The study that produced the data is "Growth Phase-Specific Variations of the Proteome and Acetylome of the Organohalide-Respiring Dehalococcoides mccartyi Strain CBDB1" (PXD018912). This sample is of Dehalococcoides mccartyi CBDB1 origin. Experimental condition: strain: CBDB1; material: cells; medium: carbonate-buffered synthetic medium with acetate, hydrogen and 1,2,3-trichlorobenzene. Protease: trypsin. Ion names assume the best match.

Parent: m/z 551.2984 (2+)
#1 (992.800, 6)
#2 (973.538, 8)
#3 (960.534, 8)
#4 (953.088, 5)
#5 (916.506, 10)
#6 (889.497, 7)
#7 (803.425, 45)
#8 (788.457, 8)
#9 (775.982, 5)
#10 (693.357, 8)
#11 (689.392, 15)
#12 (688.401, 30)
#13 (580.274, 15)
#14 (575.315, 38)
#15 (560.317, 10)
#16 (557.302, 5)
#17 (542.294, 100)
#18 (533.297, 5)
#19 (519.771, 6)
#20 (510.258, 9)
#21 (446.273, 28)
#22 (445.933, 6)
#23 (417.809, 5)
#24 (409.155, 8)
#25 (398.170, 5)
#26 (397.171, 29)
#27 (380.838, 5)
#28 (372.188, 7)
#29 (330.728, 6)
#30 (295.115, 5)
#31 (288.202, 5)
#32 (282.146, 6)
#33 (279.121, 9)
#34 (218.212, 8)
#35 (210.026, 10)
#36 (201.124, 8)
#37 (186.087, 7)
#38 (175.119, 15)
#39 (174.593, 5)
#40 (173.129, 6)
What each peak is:
y1+ +R: 175.119
y2+ +L: 288.202
y4+ +SA: 446.273
y5+ +E: 575.315
y6+ +L: 688.401
y7+ +D: 803.425
y8+ +I: 916.506
y9+ +G: 973.538
b2+ +QG: 186.087
y5-H2O+: 557.302
b3-NH3+: 282.146
b4-NH3+: 397.171
b5-NH3+: 510.258
precursor-H2O++: 542.294
Proposed peptide: QGIDLESALR
Posterior probability: 99%
Error: -0.3 ppm
Explained intensity: 64%
Cleavages seen: 8 of 9
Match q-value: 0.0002
Protein match: MazG family protein (cbdbA1735, A0A916KNH0)
Position in protein: 206-215
Taxon: Dehalococcoides mccartyi
Precursor neutral mass: 1100.582 Da
Order not shown by the fragments: S7-A8